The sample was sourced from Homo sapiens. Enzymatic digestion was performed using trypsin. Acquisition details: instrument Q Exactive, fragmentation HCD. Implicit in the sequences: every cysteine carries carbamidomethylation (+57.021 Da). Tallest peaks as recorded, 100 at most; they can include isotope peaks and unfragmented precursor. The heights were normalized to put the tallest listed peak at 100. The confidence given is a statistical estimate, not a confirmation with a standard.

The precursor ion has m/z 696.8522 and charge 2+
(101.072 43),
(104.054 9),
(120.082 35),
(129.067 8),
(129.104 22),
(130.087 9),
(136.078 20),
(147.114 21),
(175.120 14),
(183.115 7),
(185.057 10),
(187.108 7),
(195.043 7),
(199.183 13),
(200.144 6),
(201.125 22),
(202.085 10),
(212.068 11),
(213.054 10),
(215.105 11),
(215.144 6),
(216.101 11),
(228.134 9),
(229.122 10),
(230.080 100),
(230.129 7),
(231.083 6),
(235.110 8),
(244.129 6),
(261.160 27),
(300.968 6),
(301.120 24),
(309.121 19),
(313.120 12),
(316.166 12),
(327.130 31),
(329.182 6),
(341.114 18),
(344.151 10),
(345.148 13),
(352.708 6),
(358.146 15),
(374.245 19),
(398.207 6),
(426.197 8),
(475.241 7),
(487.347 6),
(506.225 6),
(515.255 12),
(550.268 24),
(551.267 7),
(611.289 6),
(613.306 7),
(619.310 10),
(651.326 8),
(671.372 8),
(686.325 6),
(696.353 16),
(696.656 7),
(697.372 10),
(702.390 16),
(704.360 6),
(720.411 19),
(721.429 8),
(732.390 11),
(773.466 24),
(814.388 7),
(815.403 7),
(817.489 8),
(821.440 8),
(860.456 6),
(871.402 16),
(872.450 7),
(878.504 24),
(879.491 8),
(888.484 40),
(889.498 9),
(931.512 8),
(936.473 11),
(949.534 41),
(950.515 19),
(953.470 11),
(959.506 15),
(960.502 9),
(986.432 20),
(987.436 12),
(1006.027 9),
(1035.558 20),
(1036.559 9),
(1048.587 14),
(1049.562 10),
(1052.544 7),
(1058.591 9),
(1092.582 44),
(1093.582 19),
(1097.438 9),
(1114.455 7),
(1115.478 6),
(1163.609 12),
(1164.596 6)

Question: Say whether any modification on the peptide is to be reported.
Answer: Negative.

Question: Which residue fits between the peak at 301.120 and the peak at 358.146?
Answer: It works out to 57.026, which fits glycine (G) (residue mass 57.021).

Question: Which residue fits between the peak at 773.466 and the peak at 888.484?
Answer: The separation is 115.018, consistent with aspartate (D) at residue mass 115.027.

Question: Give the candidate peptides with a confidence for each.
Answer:
#1 DNAGFDATNILNK - 99%

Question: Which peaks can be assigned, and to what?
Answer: [(147.114, "y1"), (261.160, "y2"), (374.245, "y3"), (773.466, "y7"), (888.484, "y8"), (1035.558, "y9"), (1092.582, "y10"), (1163.609, "y11"), (230.080, "b2"), (301.120, "b3"), (358.146, "b4"), (129.104, "y1-H2O"), (130.087, "y1-NH3"), (244.129, "y2-NH3"), (212.068, "b2-H2O"), (213.054, "b2-NH3"), (341.114, "b4-NH3"), (202.085, "a2"), (120.082, "imm(F)"), (231.083, "b2 isotope"), (1036.559, "y9 isotope"), (1093.582, "y10 isotope")]